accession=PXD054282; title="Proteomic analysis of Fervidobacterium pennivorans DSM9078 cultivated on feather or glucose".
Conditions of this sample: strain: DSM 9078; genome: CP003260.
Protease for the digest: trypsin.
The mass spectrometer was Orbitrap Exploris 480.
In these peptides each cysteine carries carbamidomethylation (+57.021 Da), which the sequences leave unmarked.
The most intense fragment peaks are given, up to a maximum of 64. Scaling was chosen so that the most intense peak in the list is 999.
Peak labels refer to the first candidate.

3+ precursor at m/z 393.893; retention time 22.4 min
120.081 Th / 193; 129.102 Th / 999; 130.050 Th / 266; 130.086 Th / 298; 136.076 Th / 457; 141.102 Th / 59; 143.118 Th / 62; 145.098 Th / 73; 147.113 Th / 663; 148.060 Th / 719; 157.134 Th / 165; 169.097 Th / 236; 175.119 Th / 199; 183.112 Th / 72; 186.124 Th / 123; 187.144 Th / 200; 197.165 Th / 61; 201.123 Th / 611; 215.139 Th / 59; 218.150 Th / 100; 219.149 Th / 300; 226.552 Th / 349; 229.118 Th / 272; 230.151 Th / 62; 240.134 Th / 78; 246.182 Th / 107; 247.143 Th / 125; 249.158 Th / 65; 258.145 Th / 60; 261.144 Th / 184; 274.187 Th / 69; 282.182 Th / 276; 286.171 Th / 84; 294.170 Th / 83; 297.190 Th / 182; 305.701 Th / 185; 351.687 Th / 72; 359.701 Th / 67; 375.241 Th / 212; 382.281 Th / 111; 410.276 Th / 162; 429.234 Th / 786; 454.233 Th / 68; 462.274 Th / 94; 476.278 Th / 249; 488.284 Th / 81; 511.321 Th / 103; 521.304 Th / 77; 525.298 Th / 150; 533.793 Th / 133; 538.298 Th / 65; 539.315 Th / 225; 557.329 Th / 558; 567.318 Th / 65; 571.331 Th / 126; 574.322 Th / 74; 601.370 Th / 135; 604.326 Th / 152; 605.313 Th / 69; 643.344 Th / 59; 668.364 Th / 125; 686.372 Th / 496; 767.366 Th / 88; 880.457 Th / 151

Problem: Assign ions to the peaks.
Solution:
imm. F	120.081
y1-H2O	129.102
y1-NH3	130.086
y1	147.113
y3²⁺	183.112
a2	201.123
y2	218.150
b2	229.118
b6²⁺	359.701
y4	462.274
y8²⁺	476.278
y9²⁺	533.793

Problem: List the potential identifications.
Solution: IDHRPVPFAK 99%

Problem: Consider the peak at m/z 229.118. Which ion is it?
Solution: The peak at m/z 229.118 is b2: the first 2 residues (ID), charge 1+.

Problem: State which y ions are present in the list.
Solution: y1, y2, y3, y4, y8 and y9.

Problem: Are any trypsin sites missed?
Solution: It has none.